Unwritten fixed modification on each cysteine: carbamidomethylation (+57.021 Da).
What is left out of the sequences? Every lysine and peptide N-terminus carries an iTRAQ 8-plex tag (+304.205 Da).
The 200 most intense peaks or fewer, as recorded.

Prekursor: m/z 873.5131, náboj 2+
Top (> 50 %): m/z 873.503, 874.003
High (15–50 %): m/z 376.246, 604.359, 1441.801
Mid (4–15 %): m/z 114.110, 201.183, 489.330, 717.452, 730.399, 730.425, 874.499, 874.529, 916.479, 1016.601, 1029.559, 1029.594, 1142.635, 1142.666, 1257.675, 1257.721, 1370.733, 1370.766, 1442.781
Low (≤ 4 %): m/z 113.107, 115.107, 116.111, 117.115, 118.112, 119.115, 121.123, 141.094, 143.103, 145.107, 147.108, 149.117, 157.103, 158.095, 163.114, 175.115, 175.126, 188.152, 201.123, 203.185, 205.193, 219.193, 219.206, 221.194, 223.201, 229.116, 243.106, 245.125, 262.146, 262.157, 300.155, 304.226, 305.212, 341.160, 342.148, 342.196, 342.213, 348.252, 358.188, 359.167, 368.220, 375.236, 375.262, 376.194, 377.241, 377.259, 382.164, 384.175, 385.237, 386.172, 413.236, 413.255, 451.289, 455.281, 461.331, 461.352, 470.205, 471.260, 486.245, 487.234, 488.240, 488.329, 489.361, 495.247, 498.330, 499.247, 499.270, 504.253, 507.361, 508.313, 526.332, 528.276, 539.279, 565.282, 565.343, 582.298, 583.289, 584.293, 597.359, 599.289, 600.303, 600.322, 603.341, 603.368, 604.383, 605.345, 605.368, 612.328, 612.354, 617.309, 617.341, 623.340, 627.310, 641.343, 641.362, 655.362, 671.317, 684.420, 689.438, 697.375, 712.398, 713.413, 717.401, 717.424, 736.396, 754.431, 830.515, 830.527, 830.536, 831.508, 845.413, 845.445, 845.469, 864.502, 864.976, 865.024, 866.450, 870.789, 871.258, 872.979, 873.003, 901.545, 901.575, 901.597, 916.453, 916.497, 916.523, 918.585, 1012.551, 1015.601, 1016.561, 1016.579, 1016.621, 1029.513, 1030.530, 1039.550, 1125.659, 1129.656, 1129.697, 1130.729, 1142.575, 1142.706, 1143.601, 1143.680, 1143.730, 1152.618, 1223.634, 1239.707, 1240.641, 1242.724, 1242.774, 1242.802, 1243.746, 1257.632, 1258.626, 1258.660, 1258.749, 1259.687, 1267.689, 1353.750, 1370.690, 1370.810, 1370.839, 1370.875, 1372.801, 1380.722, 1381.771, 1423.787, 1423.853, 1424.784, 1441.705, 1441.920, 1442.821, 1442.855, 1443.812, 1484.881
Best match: ALDILADILQNSR
Match confidence: 0.99
Monoisotopic mass: 1744.9990 Da; Mass error: +7.2 ppm; Share of listed intensity explained: 64%; Cleavages seen: 11 of 12; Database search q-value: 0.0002; Measured neutral mass: 1745.012 Da; Stretches of unproven order: S12-R13
Interpreted peaks: {"262.146": "y2", "376.194": "y3", "504.253": "y4", "617.341": "y5", "730.425": "y6", "845.445": "y7", "916.479": "y8", "1029.559": "y9", "1142.666": "y10", "1257.675": "y11", "1370.766": "y12", "376.246": "b1", "489.330": "b2", "604.359": "b3", "717.452": "b4", "830.527": "b5", "901.575": "b6", "1016.601": "b7", "1129.697": "b8", "1242.774": "b9", "1370.810": "b10", "1484.881": "b11", "158.095": "y1-NH3", "245.125": "y2-NH3", "358.188": "y3-H2O", "359.167": "y3-NH3", "486.245": "y4-H2O", "487.234": "y4-NH3", "600.303": "y5-NH3", "712.398": "y6-H2O", "1012.551": "y9-NH3", "1240.641": "y11-NH3", "1353.750": "y12-NH3", "348.252": "a1", "461.331": "a2", "864.502": "precursor-H2O^2+", "864.976": "precursor-NH3^2+", "873.503": "precursor^2+", "201.123": "internal-LD-CO", "229.116": "internal-LD", "300.155": "internal-LAD", "413.236": "internal-DILA", "305.212": "whole tag", "113.107": "tag reporter", "114.110": "tag reporter", "115.107": "tag reporter", "116.111": "tag reporter", "117.115": "tag reporter", "118.112": "tag reporter", "119.115": "tag reporter", "121.123": "tag reporter", "488.240": "y4-NH3 13C", "605.368": "b3 13C", "874.003": "precursor^2+ 13C", "874.499": "precursor^2+ 13C2"}

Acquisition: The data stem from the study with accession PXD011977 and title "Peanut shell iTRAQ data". The sample derives from Arachis hypogaea. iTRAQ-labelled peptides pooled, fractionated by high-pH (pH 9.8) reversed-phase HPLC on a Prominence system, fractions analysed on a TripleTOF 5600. Conditions of this sample: run type: fraction series; material: shell; extract: high-pH reversed-phase peptide fraction; itraq channels: mixed treatment conditions. Enzyme used for proteolysis: trypsin. For these measurements the instrument was TripleTOF 5600.